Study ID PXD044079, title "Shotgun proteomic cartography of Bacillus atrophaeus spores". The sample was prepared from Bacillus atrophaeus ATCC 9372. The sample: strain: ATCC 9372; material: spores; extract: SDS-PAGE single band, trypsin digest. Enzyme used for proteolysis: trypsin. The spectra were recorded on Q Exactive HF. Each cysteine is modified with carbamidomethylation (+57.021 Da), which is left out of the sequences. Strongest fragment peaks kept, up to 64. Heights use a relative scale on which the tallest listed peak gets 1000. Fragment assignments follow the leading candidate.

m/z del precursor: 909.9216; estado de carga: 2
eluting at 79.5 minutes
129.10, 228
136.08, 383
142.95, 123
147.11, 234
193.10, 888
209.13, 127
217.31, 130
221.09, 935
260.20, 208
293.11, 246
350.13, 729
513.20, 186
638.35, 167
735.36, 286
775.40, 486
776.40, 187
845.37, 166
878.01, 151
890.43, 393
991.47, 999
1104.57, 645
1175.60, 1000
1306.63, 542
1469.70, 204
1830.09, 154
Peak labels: 147.11: y1 +K, 260.20: y2 +L, 638.35: y5 +SQY, 775.40: y6 +H, 890.43: y7 +D, 991.47: y8 +T, 1104.57: y9 +I, 1175.60: y10 +A, 1306.63: y11 +M, 1469.70: y12 +Y, 735.36: y12^2, 221.09: b2 +GY, 350.13: b3 +E, 513.20: b4 +Y, 129.10: y1-18, 193.10: a2, 293.11: internal YE, 136.08: imm(Y)
Peptide matches:
#1 GYEYMAITDHSQYLK [99%]
Error: -0.4 ppm
Matched intensity: 89%
Backbone bonds with an ion: 11 of 14
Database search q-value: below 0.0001
Taxon: Bacillus atrophaeus
Residues whose order the peaks leave open: G1-Y2, S11-Y13